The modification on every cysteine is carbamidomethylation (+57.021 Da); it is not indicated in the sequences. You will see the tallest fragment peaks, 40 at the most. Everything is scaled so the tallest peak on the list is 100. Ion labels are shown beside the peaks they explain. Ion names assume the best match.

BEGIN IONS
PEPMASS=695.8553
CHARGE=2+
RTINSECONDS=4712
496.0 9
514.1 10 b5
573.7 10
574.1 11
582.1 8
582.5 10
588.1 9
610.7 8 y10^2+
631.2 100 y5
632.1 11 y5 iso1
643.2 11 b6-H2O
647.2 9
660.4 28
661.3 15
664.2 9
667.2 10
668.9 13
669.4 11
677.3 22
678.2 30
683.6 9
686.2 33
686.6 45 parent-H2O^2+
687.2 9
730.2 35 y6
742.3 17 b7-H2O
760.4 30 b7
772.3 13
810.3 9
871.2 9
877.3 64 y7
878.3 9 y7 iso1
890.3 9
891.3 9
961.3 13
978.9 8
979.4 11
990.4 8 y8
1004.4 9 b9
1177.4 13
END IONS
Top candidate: IGETLFVPM(+15.99)PDR - 99%
Intensity explained: 51%
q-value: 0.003
Order not fixed by the main ion series: I1-G2, E3-T4, P8-M9, P10-R12

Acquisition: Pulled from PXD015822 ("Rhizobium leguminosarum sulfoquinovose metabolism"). The sample was taken from Rhizobium cf. leguminosarum. Recorded for this sample: material: whole cell lysate; treatment: sulfoquinovose. Digestion enzyme: trypsin. Precursors were fragmented using CID; instrument: LTQ Orbitrap Elite. Fragment tolerance: 0.5 m/z.